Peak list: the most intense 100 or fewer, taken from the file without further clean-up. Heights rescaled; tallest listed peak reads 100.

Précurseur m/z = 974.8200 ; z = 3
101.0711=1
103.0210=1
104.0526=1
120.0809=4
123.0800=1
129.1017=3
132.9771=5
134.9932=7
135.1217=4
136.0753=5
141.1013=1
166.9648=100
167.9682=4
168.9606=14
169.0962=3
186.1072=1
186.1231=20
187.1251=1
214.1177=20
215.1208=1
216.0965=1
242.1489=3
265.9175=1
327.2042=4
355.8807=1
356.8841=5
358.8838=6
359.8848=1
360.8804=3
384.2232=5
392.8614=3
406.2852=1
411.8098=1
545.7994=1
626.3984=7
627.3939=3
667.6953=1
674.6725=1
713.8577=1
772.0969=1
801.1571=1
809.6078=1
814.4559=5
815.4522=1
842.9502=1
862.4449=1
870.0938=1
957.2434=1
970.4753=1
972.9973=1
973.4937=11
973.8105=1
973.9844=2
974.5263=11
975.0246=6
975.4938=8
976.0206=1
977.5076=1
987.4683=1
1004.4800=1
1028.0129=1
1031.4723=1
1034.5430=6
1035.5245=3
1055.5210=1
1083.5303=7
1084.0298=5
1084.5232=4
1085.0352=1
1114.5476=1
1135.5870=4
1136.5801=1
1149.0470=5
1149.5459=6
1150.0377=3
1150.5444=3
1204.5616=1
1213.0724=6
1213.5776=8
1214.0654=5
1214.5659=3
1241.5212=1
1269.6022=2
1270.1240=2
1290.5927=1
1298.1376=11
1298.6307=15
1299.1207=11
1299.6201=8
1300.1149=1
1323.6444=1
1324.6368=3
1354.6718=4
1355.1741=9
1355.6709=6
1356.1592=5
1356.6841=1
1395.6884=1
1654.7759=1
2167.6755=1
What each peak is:
m/z 101.0711: imm. Q
m/z 104.0526: imm. M
m/z 136.0753: imm. Y
m/z 186.1231: a2
m/z 187.1251: a2 iso1
m/z 214.1177: b2
m/z 215.1208: b2 iso1
m/z 216.0965: int. GAS
m/z 327.2042: b3
m/z 384.2232: b4
m/z 626.3984: y5
m/z 814.4559: y7
m/z 815.4522: y7 iso1
m/z 977.5076: y8
m/z 1004.4800: y19++
m/z 1034.5430: y9
m/z 1083.5303: y21++
m/z 1084.0298: y21++ iso1
m/z 1084.5232: y21++ iso2
m/z 1135.5870: y10
m/z 1149.0470: y22++
m/z 1149.5459: y22++ iso1
m/z 1150.0377: y22++ iso2
m/z 1150.5444: y22++ iso3
m/z 1204.5616: y23-NH3++
m/z 1213.0724: y23++
m/z 1213.5776: y23++ iso1
m/z 1269.6022: y24++
m/z 1298.1376: y25++
m/z 1298.6307: y25++ iso1
m/z 1323.6444: y12
m/z 1324.6368: y12 iso1
m/z 1354.6718: y26++
m/z 1355.1741: y26++ iso1
m/z 1355.6709: y26++ iso2
m/z 1395.6884: b27++
Candidate sequences:
* NVIGLQMGTNRGASQAGMTGYGMPRQIL at M+1	0.90
Monoisotopic mass: 2920.4470 Da | Share of listed intensity explained: 40% | From protein: Transgelin-2 (TAGLN2, P37802) | Protein positions: 172-199 | Observed mass: 2921.438 Da (M+1 peak)

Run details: Sample organism: Homo sapiens. The data were collected using HCD fragmentation.